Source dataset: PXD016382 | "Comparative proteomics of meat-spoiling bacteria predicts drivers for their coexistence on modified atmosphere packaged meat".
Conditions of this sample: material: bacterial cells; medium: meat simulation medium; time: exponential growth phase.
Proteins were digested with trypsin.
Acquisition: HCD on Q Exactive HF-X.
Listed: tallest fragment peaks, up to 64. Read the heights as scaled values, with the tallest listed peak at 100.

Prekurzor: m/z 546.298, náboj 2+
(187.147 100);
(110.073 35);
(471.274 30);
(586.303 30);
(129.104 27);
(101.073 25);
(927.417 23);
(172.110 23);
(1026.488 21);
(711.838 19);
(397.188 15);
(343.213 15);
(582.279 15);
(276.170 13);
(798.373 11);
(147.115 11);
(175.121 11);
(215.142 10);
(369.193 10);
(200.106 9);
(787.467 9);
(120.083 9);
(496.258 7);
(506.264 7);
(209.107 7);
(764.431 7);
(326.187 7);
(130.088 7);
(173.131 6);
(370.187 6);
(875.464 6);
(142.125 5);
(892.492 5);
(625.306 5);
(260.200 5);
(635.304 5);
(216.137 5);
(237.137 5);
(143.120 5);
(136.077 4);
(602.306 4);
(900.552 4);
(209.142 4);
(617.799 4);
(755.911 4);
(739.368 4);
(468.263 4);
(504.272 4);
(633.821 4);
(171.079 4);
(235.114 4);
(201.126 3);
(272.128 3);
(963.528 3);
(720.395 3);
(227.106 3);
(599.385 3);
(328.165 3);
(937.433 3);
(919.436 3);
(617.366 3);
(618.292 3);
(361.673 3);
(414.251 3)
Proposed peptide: (+57.02)-AAQFIEEVK
Confidence: 70%
Lower-ranked matches: none found
Neutral mass: 1090.581 Da
Fragment annotation:
(187.147 100) ?;
(110.073 35) ?;
(471.274 30) ?;
(586.303 30) ?;
(129.104 27) y1-H2O;
(101.073 25) a1;
(927.417 23) ?;
(172.110 23) a2;
(1026.488 21) ?;
(711.838 19) ?;
(397.188 15) ?;
(343.213 15) ?;
(582.279 15) ?;
(276.170 13) ?;
(798.373 11) ?;
(147.115 11) y1;
(175.121 11) ?;
(215.142 10) ?;
(369.193 10) ?;
(200.106 9) b2;
(787.467 9) ?;
(120.083 9) imm F;
(496.258 7) ?;
(506.264 7) ?;
(209.107 7) ?;
(764.431 7) y6;
(326.187 7) ?;
(130.088 7) y1-NH3;
(173.131 6) ?;
(370.187 6) ?;
(875.464 6) y7-NH3;
(142.125 5) ?;
(892.492 5) y7;
(625.306 5) ?;
(260.200 5) ?;
(635.304 5) ?;
(216.137 5) ?;
(237.137 5) ?;
(143.120 5) ?;
(136.077 4) ?;
(602.306 4) ?;
(900.552 4) ?;
(209.142 4) ?;
(617.799 4) ?;
(755.911 4) ?;
(739.368 4) ?;
(468.263 4) ?;
(504.272 4) y4;
(633.821 4) ?;
(171.079 4) ?;
(235.114 4) ?;
(201.126 3) ?;
(272.128 3) ?;
(963.528 3) y8;
(720.395 3) ?;
(227.106 3) ?;
(599.385 3) ?;
(328.165 3) b3;
(937.433 3) ?;
(919.436 3) ?;
(617.366 3) y5;
(618.292 3) ?;
(361.673 3) ?;
(414.251 3) ?